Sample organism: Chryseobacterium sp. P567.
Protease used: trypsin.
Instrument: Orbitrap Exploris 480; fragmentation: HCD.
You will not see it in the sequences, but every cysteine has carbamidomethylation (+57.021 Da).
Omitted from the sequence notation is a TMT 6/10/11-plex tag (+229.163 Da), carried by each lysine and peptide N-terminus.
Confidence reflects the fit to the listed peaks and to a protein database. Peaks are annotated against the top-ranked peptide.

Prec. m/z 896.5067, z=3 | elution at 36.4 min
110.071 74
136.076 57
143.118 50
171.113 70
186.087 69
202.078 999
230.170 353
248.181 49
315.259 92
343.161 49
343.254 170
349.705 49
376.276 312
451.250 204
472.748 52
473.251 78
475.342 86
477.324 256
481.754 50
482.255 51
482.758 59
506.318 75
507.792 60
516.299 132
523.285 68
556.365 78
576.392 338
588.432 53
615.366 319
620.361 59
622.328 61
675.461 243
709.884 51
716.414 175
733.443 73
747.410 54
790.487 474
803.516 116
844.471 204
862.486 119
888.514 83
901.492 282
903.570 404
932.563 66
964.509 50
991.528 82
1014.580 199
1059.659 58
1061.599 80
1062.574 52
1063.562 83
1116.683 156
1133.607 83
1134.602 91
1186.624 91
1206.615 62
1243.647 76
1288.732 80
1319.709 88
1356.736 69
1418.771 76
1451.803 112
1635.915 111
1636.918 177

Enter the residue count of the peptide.
It contains 25 residues.

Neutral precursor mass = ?
2686.498 Da, i.e. (m/z − 1.00728) × 3.

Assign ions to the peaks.
376.276 is y1 +K, 477.324 is y2 +T, 576.392 is y3 +V, 675.461 is y4 +V, 790.487 is y5 +N[Deamidated], 903.570 is y6 +I, 1059.659 is y8 +GV, 1116.683 is y9 +G, 516.299 is b4, 615.366 is b5 +V, 716.414 is b6 +T, 844.471 is b7 +Q, 901.492 is b8 +G, 1014.580 is b9 +I, 1186.624 is b11 +GD, 1243.647 is b12 +G, 1356.736 is b13 +L, 143.118 is internal-AV-CO, 171.113 is internal-AV, 186.087 is internal-QG, 343.161 is internal-GIGD, 230.170 is tag ion

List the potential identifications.
GSAAVTQGIGDGLGSAGGVIN[Deamidated]VVTK
Probability correct: 99%
Alternatives: none found

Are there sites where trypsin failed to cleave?
No missed cleavages.

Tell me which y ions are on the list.
y1, y2, y3, y4, y5, y6, y8 and y9.

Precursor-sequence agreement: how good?
The calculated m/z is 896.5042, so the error is +2.8 ppm.